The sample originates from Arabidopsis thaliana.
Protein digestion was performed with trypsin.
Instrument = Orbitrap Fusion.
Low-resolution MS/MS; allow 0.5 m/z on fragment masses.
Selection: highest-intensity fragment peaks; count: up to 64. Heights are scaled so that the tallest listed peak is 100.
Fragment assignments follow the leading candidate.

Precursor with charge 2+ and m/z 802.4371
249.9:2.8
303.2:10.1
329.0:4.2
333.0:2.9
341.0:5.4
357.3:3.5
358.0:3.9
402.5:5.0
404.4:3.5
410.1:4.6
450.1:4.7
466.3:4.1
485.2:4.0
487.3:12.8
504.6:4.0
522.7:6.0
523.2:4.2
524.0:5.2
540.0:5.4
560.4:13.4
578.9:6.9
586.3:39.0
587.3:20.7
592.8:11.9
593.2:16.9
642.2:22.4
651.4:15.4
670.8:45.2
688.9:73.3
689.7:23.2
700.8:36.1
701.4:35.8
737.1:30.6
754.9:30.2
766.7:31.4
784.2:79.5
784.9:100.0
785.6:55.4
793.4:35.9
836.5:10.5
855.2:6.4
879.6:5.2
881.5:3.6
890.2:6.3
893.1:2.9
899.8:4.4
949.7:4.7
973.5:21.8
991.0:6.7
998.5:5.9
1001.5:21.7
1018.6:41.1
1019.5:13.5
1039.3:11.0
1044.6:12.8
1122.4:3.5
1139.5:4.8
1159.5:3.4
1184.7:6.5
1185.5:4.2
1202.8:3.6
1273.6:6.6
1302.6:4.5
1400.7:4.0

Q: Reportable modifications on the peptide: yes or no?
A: None to report.

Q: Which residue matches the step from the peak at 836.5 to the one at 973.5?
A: gap=137.0; residue=histidine (H); residue mass=137.1

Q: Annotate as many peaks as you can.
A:
303.2 y3+
357.3 b3+
487.3 b9++
560.4 y6+
586.3 b6+
592.8 b12-H2O++
651.4 b13++
701.4 b14++
793.4 parent-H2O++
836.5 b8+
881.5 y9+
973.5 b9+
1001.5 y10-NH3+
1018.6 y10+
1019.5 y10+ iso1
1044.6 b10+
1184.7 b12-H2O+
1273.6 a13+
1400.7 b14+

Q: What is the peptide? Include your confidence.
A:
* RLSGGDHIHAGTVVGK [99%]